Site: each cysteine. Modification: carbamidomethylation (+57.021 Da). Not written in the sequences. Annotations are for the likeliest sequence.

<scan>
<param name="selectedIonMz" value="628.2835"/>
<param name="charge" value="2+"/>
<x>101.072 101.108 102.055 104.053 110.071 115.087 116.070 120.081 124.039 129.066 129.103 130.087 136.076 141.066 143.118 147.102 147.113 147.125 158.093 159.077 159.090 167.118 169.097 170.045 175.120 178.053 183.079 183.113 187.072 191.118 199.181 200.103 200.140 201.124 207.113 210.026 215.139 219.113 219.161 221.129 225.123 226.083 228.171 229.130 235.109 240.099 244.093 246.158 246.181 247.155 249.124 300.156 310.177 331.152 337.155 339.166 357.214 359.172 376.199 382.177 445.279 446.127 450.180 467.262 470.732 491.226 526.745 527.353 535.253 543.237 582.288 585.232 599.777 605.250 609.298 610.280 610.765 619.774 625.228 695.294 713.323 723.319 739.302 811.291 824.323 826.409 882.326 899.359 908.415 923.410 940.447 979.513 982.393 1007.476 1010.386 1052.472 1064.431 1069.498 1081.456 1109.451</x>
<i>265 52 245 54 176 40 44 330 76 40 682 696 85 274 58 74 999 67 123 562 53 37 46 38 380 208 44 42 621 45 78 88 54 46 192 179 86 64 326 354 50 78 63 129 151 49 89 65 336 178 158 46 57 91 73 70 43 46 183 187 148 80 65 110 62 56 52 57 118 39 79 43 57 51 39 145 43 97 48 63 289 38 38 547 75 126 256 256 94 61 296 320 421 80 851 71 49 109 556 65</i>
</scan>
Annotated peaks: 147.113: y1, 246.181: y2, 445.279: y4, 582.288: y5, 713.323: y6, 826.409: y7, 940.447: y8, 470.732: y8²⁺, 1069.498: y9, 535.253: y9²⁺, 599.777: y10²⁺, 187.072: b2, 543.237: b5, 811.291: b7, 882.326: b8, 1010.386: b9, 1109.451: b10, 129.103: y1-H2O, 130.087: y1-NH3, 228.171: y2-H2O, 357.214: y3-NH3, 923.410: y8-NH3, 1052.472: y9-NH3, 526.745: y9-NH3²⁺, 159.077: a2, 982.393: a9, 1081.456: a10, 619.774: prec-NH3²⁺, 200.103: AQ internal, 226.083: EN-H2O internal, 244.093: EN internal, 101.072: imm Q, 101.108: imm K, 102.055: imm E, 104.053: imm M
ID: GEENLMDAQVK and a sodium ion in place of a proton (+21.982 Da), position not fixed by the fragments, probability 90%

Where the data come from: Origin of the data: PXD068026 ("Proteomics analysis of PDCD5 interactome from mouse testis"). The sample was sourced from Mus musculus. The study identifies proteins that interact with PDCD5 in mouse testis. PDCD5 was immunoprecipitated from wild type mouse testis and the co-purified proteins were identified by LC-MS/MS. Conditions of this sample: material: testis; genotype: wild type; extract: PDCD5 immunoprecipitate. Digestion was done with trypsin. The instrument used was Q Exactive Plus. These are deconvoluted peaks, so an ion of higher charge, the precursor included, can appear at its 1+ m/z.